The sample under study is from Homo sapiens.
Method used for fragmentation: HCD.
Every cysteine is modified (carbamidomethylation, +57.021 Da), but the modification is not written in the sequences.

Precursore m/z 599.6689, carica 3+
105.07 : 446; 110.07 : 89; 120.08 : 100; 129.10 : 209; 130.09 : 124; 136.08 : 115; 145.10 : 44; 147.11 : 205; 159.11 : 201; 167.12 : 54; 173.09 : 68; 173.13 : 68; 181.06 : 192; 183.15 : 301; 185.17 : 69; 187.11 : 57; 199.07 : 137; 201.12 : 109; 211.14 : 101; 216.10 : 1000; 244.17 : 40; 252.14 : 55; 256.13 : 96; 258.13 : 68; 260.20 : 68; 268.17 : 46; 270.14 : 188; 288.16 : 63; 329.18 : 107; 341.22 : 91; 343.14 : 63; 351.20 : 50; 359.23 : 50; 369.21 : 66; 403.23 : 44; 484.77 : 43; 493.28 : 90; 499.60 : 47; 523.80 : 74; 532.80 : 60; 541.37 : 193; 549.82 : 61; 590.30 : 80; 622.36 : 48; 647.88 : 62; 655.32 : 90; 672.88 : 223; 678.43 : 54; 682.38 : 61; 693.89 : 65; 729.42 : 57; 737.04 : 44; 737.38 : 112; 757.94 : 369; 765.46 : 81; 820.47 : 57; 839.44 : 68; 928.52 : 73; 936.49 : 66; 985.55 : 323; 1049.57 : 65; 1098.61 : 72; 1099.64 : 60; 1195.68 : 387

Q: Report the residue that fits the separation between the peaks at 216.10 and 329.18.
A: Gap 113.08: leucine or isoleucine (L/I), residue mass 113.08.

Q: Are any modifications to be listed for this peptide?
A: No, nothing to report.

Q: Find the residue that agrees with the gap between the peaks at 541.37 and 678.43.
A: Observed difference: 137.06. Matching residue: histidine (H). Residue mass: 137.06.

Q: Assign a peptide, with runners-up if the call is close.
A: SQISSVPIGYSHPALLK
Confidence: 0.99

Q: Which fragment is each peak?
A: H immonium (110.07); y1-H2O (129.10); y1-NH3 (130.09); Y immonium (136.08); y1 (147.11); int. SV-CO (159.11); int. IS-CO (173.13); int. PI-CO (183.15); int. SV (187.11); b2-NH3 (199.07); int. IS (201.12); int. PI (211.14); b2 (216.10); y2 (260.20); int. PIG (268.17); int. ISS-H2O (270.14); int. ISS (288.16); b3 (329.18); y9-NH3^2 (484.77); y9^2 (493.28); y5 (541.37); y10^2 (549.82); y12^2 (647.88); int. PIGYSH (655.32); y6 (678.43); y7 (765.46); y8 (928.52); y9 (985.55); y11 (1195.68)

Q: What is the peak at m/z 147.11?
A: Peak at m/z 147.11, assigned y1: the last residue (K), charge 1+.

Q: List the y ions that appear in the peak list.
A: y1, y2, y5, y6, y7, y8, y9, y10, y11 and y12.